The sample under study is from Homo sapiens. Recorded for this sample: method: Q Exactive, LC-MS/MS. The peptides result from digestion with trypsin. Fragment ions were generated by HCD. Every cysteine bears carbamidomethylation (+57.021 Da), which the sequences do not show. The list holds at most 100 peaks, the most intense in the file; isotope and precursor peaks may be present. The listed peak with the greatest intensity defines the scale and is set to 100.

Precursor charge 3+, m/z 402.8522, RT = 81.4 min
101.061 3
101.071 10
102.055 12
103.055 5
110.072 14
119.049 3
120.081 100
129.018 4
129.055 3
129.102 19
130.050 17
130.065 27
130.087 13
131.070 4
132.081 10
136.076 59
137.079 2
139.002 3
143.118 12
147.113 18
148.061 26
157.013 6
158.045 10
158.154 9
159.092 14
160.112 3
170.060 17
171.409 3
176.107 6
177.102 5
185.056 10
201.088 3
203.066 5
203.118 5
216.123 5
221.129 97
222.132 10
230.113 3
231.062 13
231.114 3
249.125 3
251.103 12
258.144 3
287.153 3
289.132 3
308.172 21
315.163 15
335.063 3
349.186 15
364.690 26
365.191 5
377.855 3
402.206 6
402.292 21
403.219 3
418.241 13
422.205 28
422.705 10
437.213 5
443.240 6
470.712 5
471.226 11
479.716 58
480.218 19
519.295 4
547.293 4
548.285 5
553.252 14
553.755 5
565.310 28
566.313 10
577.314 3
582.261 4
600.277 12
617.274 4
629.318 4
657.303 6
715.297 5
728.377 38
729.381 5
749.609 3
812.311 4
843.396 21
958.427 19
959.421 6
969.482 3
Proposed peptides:
1. TFN[Deamidated]DYFRDK | 0.99
Monoisotopic mass: 1205.5353 Da
Protein match: Alpha-mannosidase 2 (MAN2A1, Q16706)
Species: Homo sapiens
What each peak is: y1+ 147.113; y3+ 418.241; y4+ 565.310; y5+ 728.377; y5++ 364.690; y6+ 843.396; y6++ 422.205; y7+ 958.427; y7++ 479.716; y8++ 553.252; b2+ 249.125; y1-H2O+ 129.102; y1-NH3+ 130.087; y4-NH3+ 548.285; y7-H2O++ 470.712; b2-H2O+ 231.114; a2+ 221.129; internal N[Deamidated]D-CO 203.066; internal N[Deamidated]D 231.062; immonium F 120.081; immonium Y 136.076; immonium Y M+1 137.079; a2+ M+1 222.132; y5++ M+1 365.191; y6++ M+1 422.705; y7++ M+1 480.218; y8++ M+1 553.755; y4+ M+1 566.313; y5+ M+1 729.381